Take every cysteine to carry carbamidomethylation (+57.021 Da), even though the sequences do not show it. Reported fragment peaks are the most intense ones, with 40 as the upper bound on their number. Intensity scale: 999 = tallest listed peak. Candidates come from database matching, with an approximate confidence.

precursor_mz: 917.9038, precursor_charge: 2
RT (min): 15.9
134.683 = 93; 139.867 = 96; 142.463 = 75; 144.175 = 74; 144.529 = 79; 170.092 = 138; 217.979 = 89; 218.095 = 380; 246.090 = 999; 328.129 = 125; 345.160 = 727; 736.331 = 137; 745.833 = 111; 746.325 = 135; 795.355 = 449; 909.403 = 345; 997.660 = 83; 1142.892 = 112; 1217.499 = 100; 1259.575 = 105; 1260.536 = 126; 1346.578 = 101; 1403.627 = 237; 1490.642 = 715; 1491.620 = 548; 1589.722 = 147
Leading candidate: NMVSGSTSYTAHEEHGK
Reliability: 0.90
Competing matches: n/a
Mods: none; Calculated monoisotopic mass: 1833.7952 Da; Mass error: -1.2 ppm; Explained intensity: 75%; Order taken from the database: N1-M2, T7-A11, H12-K17
Fragment annotation: 736.33 [y_6+] | 1259.58 [y_11+] | 1346.58 [y_12+ +S] | 1403.63 [y_13+ +G] | 1490.64 [y_14+ +S] | 745.83 [y_14++] | 1589.72 [y_15+ +V] | 795.36 [y_15++] | 246.09 [b_2+ +NM] | 345.16 [b_3+ +V] | 328.13 [b_3-NH3+] | 746.33 [b_8-H2O+] | 218.10 [a_2+] | 909.40 [precursor-NH3++]

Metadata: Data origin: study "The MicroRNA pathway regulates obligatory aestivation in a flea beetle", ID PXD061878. The sample under study is from Psylliodes chrysocephalus. Sample details: material: whole body, adult females (pool of 4). enzyme=trypsin. MS/MS on Q Exactive, fragmentation by HCD.